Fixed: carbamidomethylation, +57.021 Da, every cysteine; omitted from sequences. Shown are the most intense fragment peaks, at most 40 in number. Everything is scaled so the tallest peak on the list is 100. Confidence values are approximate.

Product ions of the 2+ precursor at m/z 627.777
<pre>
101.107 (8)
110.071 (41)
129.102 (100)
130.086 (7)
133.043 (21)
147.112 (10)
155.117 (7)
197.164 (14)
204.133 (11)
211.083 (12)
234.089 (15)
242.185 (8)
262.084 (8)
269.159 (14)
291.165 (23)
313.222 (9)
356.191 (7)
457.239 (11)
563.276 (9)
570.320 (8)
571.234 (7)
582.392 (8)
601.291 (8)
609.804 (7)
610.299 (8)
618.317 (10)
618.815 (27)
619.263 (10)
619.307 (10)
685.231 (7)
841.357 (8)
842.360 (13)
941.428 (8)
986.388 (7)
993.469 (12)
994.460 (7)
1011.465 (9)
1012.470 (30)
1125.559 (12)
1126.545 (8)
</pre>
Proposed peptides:
* CTDGNHLTSHL (99%)
Modified residues: only the fixed ones; Elemental formula: C50H79N17O19S; Bonds covered: 5 of 10; Measured neutral mass: 1253.539 Da
Fragment assignments:
<pre>
101.107 (8) (?)
110.071 (41) (imm. H)
129.102 (100) (?)
130.086 (7) (?)
133.043 (21) (a1)
147.112 (10) (?)
155.117 (7) (?)
197.164 (14) (?)
204.133 (11) (?)
211.083 (12) (?)
234.089 (15) (a2)
242.185 (8) (?)
262.084 (8) (b2)
269.159 (14) (y2)
291.165 (23) (?)
313.222 (9) (?)
356.191 (7) (y3)
457.239 (11) (y4)
563.276 (9) (?)
570.320 (8) (y5)
571.234 (7) (?)
582.392 (8) (?)
601.291 (8) (?)
609.804 (7) (?)
610.299 (8) (?)
618.317 (10) (?)
618.815 (27) (?)
619.263 (10) (precursor-NH3^2)
619.307 (10) (?)
685.231 (7) (b6)
841.357 (8) (?)
842.360 (13) (?)
941.428 (8) (?)
986.388 (7) (b9)
993.469 (12) (y9)
994.460 (7) (?)
1011.465 (9) (?)
1012.470 (30) (?)
1125.559 (12) (?)
1126.545 (8) (?)
</pre>

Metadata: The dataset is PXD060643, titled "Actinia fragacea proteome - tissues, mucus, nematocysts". The sample was taken from Actinia fragacea. Experimental condition: extract: SDT buffer protein extract, trypsin digest. Proteins were cut into peptides with trypsin. MS/MS on Q Exactive HF, fragmentation by HCD.